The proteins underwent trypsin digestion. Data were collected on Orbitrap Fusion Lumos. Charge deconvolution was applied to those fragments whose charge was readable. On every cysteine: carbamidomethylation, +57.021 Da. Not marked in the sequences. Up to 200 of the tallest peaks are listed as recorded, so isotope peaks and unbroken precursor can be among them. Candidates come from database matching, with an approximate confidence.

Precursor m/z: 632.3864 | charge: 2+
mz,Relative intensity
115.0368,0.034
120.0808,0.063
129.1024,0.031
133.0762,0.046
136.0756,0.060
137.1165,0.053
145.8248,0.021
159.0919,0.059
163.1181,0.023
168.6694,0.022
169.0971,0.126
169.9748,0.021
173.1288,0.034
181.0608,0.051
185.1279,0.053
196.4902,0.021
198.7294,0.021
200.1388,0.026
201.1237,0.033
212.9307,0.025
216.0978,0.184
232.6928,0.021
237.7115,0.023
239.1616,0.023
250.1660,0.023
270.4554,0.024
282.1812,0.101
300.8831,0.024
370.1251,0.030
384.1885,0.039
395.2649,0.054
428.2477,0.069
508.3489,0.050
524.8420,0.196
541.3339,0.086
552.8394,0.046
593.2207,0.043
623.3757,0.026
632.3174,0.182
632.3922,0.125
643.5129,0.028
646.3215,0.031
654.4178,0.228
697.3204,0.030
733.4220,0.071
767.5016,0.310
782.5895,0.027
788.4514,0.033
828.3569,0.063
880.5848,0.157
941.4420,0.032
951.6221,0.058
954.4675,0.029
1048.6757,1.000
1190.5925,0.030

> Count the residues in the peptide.
The peptide has 12 residues.

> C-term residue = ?
Arginine [R].

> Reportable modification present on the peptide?
Yes. Present: a heavy SILAC label on R12.

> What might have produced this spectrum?
- SQPAILLLTAAR(+10): confident

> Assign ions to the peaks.
y1 at 185.13 | y4 at 428.25 | y5 at 541.33 | y6 at 654.42 | y7 at 767.50 | y8 at 880.58 | y9 at 951.62 | y10 at 1048.68 | y10^2 at 524.84 | b2 at 216.10 | b4 at 384.19 | p-H2O^2 at 623.38 | internal PA at 169.10 | internal PAI at 282.18 | internal PAIL at 395.26 | internal PAILL at 508.35

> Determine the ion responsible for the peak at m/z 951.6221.
m/z 951.6221: y9, the last 9 residues (AILLLTAAR), charge 1+.

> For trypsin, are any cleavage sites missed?
No site was missed.

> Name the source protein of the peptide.
Torsin-1A-interacting protein 1 (TOR1AIP1, Q5JTV8), residues 405 to 416.

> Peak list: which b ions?
b2 and b4.